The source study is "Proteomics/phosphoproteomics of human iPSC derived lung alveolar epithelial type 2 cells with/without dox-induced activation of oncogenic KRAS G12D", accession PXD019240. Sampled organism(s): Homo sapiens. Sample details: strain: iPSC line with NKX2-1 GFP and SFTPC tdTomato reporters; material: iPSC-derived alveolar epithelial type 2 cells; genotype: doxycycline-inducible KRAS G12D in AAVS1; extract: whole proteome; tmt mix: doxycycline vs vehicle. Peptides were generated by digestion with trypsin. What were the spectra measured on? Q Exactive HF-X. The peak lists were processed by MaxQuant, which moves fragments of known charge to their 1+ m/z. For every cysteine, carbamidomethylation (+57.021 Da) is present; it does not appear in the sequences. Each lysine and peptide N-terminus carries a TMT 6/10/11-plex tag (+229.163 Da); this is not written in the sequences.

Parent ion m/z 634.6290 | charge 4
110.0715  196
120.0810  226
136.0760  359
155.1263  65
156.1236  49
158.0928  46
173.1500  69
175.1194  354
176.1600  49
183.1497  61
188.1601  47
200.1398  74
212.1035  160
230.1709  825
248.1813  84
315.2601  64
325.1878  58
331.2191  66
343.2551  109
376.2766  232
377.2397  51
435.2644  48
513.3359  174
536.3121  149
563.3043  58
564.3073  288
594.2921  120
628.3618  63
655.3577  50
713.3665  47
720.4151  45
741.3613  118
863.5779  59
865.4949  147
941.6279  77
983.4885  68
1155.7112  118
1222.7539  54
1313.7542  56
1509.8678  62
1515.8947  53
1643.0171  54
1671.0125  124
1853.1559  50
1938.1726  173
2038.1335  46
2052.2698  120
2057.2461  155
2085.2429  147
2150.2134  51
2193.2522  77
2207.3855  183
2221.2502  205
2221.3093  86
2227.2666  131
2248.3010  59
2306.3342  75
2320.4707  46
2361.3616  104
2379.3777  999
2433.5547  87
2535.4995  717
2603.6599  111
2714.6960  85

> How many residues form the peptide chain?
Residues: 15.

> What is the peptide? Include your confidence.
1. LYKYGTEKPLGFYIR	99%

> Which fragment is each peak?
* 120.0810 = immonium F
* 136.0760 = immonium Y
* 158.0928 = y1-NH3
* 175.1194 = y1
* 230.1709 = whole tag
* 315.2601 = a1
* 343.2551 = b1
* 655.3577 = y5
* 863.5779 = b3
* 865.4949 = y7
* 1222.7539 = y8
* 1313.7542 = b7
* 1509.8678 = y11
* 1643.0171 = a8
* 1671.0125 = b8
* 1938.1726 = b11
* 2057.2461 = a12
* 2085.2429 = b12
* 2193.2522 = y14
* 2248.3010 = b13
* 2535.4995 = prec

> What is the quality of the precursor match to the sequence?
The deviation from the calculated m/z of 634.6290 is 0.0 ppm.